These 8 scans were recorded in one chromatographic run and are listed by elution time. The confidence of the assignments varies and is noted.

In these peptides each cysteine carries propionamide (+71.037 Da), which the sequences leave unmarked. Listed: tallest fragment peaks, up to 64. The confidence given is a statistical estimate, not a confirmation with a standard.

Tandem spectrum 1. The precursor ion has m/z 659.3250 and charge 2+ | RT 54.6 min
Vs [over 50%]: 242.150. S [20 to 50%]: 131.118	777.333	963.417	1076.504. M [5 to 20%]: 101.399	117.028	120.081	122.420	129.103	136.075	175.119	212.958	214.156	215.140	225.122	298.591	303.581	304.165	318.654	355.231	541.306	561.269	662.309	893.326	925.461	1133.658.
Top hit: LQIWDTAGQ(+0.98)ER (moderate); LQLWDTAGQ(+0.98)ER (very low); IQIWDTAGQ(+0.98)ER (very low)
The sequence fits with Ile and with Leu.
Observed mass: 1316.635 Da
Peak annotations under the best match: 175.119: y1 | 214.156: a2 | 225.122: b2-NH3 | 242.150: b2 | 304.165: y2 | 355.231: b3 | 541.306: b4 | 561.269: y5 | 662.309: y6 | 777.333: y7 | 963.417: y8 | 1076.504: y9

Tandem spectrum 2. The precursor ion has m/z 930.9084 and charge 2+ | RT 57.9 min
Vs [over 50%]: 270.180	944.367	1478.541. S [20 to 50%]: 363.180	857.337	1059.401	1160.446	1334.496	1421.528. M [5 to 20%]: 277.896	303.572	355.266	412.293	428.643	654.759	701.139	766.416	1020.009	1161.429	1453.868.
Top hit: VGLIGSCTN(+0.98)SSYEDMGR (very high)
Theoretical neutral mass: 1859.8030 Da
Observed mass: 1859.802 Da
Peak annotations: 270.180: b3 | 363.180: y3 | 857.337: y7 | 944.367: y8 | 1059.401: y9 | 1160.446: y10 | 1334.496: y11 | 1421.528: y12 | 1478.541: y13

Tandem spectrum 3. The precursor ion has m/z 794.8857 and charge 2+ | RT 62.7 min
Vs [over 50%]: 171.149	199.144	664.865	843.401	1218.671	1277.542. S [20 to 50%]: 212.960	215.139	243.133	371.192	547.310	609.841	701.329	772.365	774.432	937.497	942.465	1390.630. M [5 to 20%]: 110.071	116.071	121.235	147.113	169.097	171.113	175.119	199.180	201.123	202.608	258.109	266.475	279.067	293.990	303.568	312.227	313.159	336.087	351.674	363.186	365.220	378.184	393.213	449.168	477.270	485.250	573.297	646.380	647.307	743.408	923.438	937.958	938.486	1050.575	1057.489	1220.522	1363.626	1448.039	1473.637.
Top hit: VVIGM(+31.99)DVAASEFYR (high)
Theoretical neutral mass: 1587.7603 Da
Observed mass: 1587.757 Da
Peak annotations: 171.149: a2 | 175.119: y1 | 199.144: b2 | 312.227: b3 | 336.087: int. GM(+31.99)D | 449.168: int. IGM(+31.99)D | 485.250: y3 | 647.307: b6 | 701.329: y5 | 772.365: y6 | 843.401: y7 | 942.465: y8 | 1057.489: y9 | 1220.522: y10 | 1277.542: y11 | 1390.630: y12

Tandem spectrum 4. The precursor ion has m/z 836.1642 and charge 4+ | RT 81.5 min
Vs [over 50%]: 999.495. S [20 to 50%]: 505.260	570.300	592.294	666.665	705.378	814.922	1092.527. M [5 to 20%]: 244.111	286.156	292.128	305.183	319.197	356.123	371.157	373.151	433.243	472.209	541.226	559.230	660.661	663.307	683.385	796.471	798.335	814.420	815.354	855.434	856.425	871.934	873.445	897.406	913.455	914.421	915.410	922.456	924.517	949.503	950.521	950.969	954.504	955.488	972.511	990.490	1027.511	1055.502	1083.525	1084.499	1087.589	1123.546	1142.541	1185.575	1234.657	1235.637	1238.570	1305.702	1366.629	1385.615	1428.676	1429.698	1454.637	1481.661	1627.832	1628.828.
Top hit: VNYQTGPIVWGEPGTN(+0.98)GQHAFYQLIHQGTK (very high)
Theoretical neutral mass: 3340.6265 Da
Observed mass: 3340.628 Da
Peak annotations: 286.156: int. VW | 292.128: int. YQ | 305.183: y3 | 371.157: int. PGTN(+0.98) | 373.151: int. WGE | 433.243: y4 | 570.300: y5 | 663.307: b6 | 666.665: y18^3 | 683.385: y6 | 796.471: y7 | 814.420: y14^2 | 814.922: y14^2 M+1 | 855.434: b8-H2O | 856.425: b8-NH3 | 871.934: y15^2 | 873.445: b8 | 913.455: y16-H2O^2 | 922.456: y16^2 | 924.517: y8 | 950.969: y17^2 | 954.504: b9-H2O | 955.488: b9-NH3 | 972.511: b9 | 990.490: y18-H2O^2 | 999.495: y18^2 | 1055.502: y19-NH3^2 | 1083.525: y20-H2O^2 | 1087.589: y9 | 1092.527: y20^2 | 1185.575: y21^2 | 1234.657: y10 | 1305.702: y11 | 1627.832: y14 | 1628.828: y14 M+1

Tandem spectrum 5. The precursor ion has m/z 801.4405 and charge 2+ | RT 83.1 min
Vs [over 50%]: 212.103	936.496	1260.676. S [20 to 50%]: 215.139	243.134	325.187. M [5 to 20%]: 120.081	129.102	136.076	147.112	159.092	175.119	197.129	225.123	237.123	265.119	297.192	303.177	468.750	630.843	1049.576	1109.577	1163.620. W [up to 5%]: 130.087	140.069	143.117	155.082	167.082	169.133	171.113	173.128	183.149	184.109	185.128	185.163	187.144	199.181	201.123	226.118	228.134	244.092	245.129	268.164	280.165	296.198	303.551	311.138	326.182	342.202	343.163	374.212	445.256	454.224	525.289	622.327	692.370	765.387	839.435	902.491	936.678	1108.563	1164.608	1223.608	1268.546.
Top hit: ELVPNIPFQM(+31.99)LLR (high)
Theoretical neutral mass: 1600.8647 Da
Observed mass: 1600.866 Da
Peak annotations: 120.081: Imm-F | 169.133: int. VP-CO | 175.119: y1 | 184.109: int. PN-CO | 197.129: int. VP | 212.103: int. PN | 215.139: a2 | 225.123: b2-H2O | 228.134: int. NI | 243.134: b2 | 245.129: int. PF | 325.187: int. PNI | 342.202: b3 | 468.750: y7^2 | 525.289: y8^2 | 622.327: y10-NH3^2 | 630.843: y10^2 | 692.370: y5 | 839.435: y6 | 936.496: y7 | 1049.576: y8 | 1163.620: y9 | 1260.676: y10

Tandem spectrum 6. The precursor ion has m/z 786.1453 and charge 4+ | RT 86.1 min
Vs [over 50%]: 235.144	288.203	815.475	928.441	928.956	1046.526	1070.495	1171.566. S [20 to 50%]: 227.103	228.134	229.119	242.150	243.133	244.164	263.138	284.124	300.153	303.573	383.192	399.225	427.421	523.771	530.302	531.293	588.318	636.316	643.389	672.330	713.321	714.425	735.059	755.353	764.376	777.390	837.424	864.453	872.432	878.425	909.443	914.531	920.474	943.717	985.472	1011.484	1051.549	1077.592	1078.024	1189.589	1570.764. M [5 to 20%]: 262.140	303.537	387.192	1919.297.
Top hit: SVEDAGITVIGELGLDPGLDHMLAMETIDK at M+2 (high)
Theoretical neutral mass: 3138.5465 Da
Observed mass: 3140.552 Da (M+2 peak)
Peak annotations: 242.150: int. AGI | 262.140: y2 | 300.153: int. IGE | 383.192: int. GLDP | 399.225: int. VIGE | 672.330: b7 | 755.353: b8-H2O | 872.432: b9 | 920.474: y8 | 928.441: y17^2 | 1078.024: y20^2 | 1171.566: b12 | 1570.764: y14

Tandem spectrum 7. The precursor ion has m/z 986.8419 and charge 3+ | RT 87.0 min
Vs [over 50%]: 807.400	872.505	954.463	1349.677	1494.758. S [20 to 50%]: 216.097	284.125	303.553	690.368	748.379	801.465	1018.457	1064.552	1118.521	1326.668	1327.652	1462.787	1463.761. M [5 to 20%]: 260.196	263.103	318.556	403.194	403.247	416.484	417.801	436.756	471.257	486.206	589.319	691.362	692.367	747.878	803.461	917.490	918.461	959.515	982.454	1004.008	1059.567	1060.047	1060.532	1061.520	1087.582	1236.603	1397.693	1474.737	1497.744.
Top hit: VFRPSTLASQFDLPADFFNLTAEEIK at M+2 (very high)
Theoretical neutral mass: 2955.5018 Da
Observed mass: 2957.504 Da (M+2 peak)
Peak annotations: 216.097: int. SQ | 260.196: y2 | 263.103: int. FD | 284.125: int. PAD | 403.247: b3 | 436.756: b8^2 | 471.257: b9-H2O^2 | 589.319: y5 | 690.368: y6 | 747.878: y13^2 | 748.379: y13^2 M+1 | 801.465: b7 | 803.461: y7 | 872.505: b8 | 917.490: y8 | 959.515: b9 | 1064.552: y9 | 1087.582: b10 | 1326.668: y11 | 1349.677: b12 | 1397.693: y12 | 1462.787: b13 | 1494.758: y13

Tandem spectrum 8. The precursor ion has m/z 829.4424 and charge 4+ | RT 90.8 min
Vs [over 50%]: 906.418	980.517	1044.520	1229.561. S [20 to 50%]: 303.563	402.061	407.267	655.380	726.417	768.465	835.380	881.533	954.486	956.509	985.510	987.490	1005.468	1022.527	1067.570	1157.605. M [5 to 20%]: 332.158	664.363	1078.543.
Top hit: VADKIQLISNMLDKVNEMIIGGGM(+15.99)AFTFLK at M+2 (high)
Theoretical neutral mass: 3311.7332 Da
Observed mass: 3313.740 Da (M+2 peak)
Peak annotations: 407.267: y3 | 655.380: b6 | 726.417: y6 | 768.465: b7 | 881.533: b8 | 956.509: b17^2 | 980.517: y10-CH4SO | 985.510: y18-NH3^2 | 987.490: y9 | 1044.520: y10 | 1157.605: y11

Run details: Sampled organism(s): Bos taurus. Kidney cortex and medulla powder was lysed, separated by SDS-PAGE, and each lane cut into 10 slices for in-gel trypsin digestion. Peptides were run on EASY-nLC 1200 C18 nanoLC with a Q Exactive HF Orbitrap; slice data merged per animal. enzyme=trypsin. Spectrometer: Q Exactive HF.